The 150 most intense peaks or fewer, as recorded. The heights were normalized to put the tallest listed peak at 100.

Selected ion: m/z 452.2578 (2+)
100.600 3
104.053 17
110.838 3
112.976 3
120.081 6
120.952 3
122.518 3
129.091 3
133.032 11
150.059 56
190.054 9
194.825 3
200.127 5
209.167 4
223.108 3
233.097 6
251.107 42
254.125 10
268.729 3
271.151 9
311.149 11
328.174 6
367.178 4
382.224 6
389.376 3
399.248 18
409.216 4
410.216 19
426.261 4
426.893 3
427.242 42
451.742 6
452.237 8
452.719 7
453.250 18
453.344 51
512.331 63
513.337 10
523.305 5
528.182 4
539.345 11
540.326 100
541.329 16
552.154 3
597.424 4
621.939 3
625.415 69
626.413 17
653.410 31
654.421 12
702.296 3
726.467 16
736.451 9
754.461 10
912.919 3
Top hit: NRGVIITM (prob. 0.99)
Modifications: none
Molecular formula: C38H70N12O11S
Monoisotopic mass: 902.5008 Da
Mass error: +0.3 ppm
Bonds covered: 6 of 7
Order not shown by the fragments: N1-R2
Fragment ions: [(104.053, "imm M"), (150.059, "y(1)"), (233.097, "y(2)-H2O"), (251.107, "y(2)"), (254.125, "b(2)-NH3"), (271.151, "b(2)"), (311.149, "b(3)-NH3"), (328.174, "b(3)"), (399.248, "a(4)"), (410.216, "b(4)-NH3"), (427.242, "b(4)"), (512.331, "a(5)"), (513.337, "a(5) iso1"), (523.305, "b(5)-NH3"), (540.326, "b(5)"), (541.329, "b(5) iso1"), (625.415, "a(6)"), (626.413, "a(6) iso1"), (653.410, "b(6)"), (726.467, "a(7)"), (736.451, "b(7)-H2O"), (754.461, "b(7)")]

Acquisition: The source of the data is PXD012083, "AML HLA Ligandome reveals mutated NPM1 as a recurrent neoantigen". The sample under study is from Homo sapiens. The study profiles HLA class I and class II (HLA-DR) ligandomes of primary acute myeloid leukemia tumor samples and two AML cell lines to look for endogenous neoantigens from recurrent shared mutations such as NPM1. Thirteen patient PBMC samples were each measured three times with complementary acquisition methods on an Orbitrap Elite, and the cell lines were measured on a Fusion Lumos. The sample: material: peripheral blood mononuclear cells; clinical group: acute myeloid leukemia; extract: HLA-bound peptides (immunoprecipitation). Proteolytic digestion was not part of the sample preparation. Fragmentation = HCD.